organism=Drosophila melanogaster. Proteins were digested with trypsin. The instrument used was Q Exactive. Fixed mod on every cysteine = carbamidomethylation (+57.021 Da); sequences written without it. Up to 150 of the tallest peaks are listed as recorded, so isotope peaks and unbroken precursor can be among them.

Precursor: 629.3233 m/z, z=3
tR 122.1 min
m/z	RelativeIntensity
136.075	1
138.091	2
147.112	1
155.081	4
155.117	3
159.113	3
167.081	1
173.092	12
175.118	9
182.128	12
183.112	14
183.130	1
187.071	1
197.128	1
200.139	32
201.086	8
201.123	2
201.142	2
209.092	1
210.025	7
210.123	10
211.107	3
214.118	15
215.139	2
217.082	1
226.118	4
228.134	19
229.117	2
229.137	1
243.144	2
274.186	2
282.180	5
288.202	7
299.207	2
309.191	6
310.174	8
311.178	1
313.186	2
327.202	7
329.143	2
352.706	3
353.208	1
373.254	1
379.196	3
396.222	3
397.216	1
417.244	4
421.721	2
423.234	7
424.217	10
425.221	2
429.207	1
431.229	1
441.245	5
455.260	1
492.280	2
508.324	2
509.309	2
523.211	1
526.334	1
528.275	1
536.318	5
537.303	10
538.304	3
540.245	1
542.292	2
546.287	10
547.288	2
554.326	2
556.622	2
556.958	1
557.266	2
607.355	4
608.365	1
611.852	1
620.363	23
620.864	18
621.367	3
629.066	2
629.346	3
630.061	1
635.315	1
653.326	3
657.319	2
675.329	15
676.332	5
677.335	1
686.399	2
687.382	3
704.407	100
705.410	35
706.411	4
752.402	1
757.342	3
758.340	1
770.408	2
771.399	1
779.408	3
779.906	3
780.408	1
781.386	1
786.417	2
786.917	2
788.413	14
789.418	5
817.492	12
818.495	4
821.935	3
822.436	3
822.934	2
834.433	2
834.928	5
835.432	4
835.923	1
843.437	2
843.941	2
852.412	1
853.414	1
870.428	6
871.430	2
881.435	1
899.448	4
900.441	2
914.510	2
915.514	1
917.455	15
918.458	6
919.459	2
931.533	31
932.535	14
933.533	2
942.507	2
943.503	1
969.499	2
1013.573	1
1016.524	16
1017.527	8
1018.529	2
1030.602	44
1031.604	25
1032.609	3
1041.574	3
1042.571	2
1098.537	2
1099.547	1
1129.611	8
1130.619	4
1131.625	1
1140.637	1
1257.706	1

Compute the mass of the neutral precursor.
It comes to 1884.948 Da, via (m/z − 1.00728) × 3.

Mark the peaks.
ion	m/z
y1 +R	175.118
y2 +L	288.202
y3 +E	417.244
y4 +E	546.287
y5 +E	675.329
y6 +L	788.413
y7 +E	917.455
y8 +V	1016.524
y9 +I	1129.611
y10 +K	1257.706
y13^2+ +GEN	779.408
y14^2+ +Q	843.437
b2 +AE	201.086
b3 +Q	329.143
b7	757.342
b8 +I	870.428
b9 +V	969.499
b10 +E	1098.537
y4-H2O	528.275
y5-H2O	657.319
y6-H2O	770.408
y7-H2O	899.448
y14-H2O^2+	834.433
y14-NH3^2+	834.928
b8-H2O	852.412
a2	173.092
int. GENK	429.207
y4 isotope	547.288
y5 isotope	676.332
y5 2nd isotope	677.335
b7 isotope	758.340
y13^2+ isotope	779.906
y13^2+ 2nd isotope	780.408
y6 isotope	789.418
y14-NH3^2+ isotope	835.432
y14^2+ isotope	843.941
b8-H2O isotope	853.414
b8 isotope	871.430
y7 isotope	918.458
y7 2nd isotope	919.459
y8 isotope	1017.527
y8 2nd isotope	1018.529
b10 isotope	1099.547
y9 isotope	1130.619
y9 2nd isotope	1131.625

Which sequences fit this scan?
1) AEQGENKIVELEEELR	99%

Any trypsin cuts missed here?
The number of missed sites is 1: after K7.

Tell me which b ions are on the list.
b2, b3, b7, b8, b9 and b10.

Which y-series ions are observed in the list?
y1, y2, y3, y4, y5, y6, y7, y8, y9, y10, y13 and y14.

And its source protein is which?
Tropomyosin-1, isoforms 33/34 (Tm1, P49455), residues 183 to 198 (not unique: other genes encoding it, 2).